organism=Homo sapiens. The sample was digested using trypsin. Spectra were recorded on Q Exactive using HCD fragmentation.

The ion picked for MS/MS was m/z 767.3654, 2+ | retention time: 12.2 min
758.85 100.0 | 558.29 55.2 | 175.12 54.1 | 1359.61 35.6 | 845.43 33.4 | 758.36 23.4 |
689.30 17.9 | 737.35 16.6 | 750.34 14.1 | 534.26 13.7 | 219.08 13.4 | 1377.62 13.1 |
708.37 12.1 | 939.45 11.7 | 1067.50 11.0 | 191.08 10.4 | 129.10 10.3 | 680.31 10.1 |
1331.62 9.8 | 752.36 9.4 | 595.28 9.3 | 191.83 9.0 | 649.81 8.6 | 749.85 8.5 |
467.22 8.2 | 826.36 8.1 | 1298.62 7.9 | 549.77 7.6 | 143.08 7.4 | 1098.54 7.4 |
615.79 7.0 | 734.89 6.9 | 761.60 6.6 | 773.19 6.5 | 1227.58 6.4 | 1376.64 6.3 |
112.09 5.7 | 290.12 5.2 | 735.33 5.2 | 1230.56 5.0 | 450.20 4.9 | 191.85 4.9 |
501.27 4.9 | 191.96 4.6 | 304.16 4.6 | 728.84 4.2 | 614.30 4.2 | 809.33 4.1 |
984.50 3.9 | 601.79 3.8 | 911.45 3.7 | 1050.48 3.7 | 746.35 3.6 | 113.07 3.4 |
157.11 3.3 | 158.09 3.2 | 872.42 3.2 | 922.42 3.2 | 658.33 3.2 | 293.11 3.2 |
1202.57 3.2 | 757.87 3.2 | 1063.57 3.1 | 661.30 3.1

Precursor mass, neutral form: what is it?
By the relation M = (m/z − 1.00728) × 2, M is 1532.716 Da.

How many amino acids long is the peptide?
Residue count: 12.

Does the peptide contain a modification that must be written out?
No, nothing to report.

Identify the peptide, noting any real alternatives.
SMAENRHLQYER
Confidence in the match: very strong, 99%
Alternative assignments: n/a

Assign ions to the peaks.
175.12 is y1, 304.16 is y2, 467.22 is y3, 595.28 is y4, 708.37 is y5, 845.43 is y6, 501.27 is y7(2+), 558.29 is y8(2+), 658.33 is y10(2+), 219.08 is b2, 290.12 is b3, 689.30 is b6, 826.36 is b7, 939.45 is b8, 1067.50 is b9, 534.26 is b9(2+), 1230.56 is b10, 615.79 is b10(2+), 1359.61 is b11, 680.31 is b11(2+), 157.11 is y1-H2O, 158.09 is y1-NH3, 450.20 is y3-NH3, 984.50 is y7-NH3, 1098.54 is y8-NH3, 549.77 is y8-NH3(2+), 1227.58 is y9-NH3, 614.30 is y9-NH3(2+), 1298.62 is y10-NH3, 649.81 is y10-NH3(2+), 809.33 is b7-NH3, 922.42 is b8-NH3, 1050.48 is b9-NH3, 191.08 is a2, 661.30 is a6, 911.45 is a8, 1202.57 is a10, 1331.62 is a11, 758.36 is precursor-H2O(2+), 758.85 is precursor-NH3(2+), 293.11 is int YE, 112.09 is Imm-R-NH3